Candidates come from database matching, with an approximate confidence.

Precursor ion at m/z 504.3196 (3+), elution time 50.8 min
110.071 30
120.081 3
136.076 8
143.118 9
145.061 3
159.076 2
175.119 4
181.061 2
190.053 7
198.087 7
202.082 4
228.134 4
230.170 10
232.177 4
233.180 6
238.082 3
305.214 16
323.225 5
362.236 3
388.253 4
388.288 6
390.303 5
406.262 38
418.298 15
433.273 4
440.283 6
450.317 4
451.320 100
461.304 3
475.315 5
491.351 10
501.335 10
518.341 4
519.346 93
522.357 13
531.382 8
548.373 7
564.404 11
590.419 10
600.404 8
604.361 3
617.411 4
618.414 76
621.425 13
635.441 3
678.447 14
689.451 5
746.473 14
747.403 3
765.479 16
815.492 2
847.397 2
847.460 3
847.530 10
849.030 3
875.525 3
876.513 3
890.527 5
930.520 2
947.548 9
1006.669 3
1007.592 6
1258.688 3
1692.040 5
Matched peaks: y1 at 451.320, y2 at 564.404, y3 at 621.425, y4 at 678.447, y5 at 765.479, b1 at 406.262, b2 at 519.346, b3 at 618.414, b4 at 746.473, b6 at 890.527, b7 at 947.548, y6-H2O at 875.525, y6-NH3 at 876.513, b2-H2O at 501.335, b3-H2O at 600.404, b5-H2O at 815.492, b7-NH3 at 930.520, a2 at 491.351, a3 at 590.419, int SG at 145.061, int SGG at 202.082, int VQ at 228.134, intact tag at 305.214
Suggested sequence: (+304.21)-TIVQSGGIK(+304.21)
Posterior probability: 99%
PTMs: a TMTpro tag on the N-terminus and a TMTpro tag on K9
Intensity explained: 66%
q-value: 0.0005
Source protein: Rap1 GTPase-GDP dissociation stimulator 1 (Rap1gds1, A0A0G2K1D2)
Protein's organism: Rattus norvegicus
Residues the ladder does not order: none

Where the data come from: The sample material stems from Rattus norvegicus. Conditions of this sample: material: hippocampus; time: aged (70 weeks old at start); tmt mix: ethanol gavage and water gavage rats; fraction: 14. The peptides result from digestion with trypsin. Data acquired on Q Exactive HF.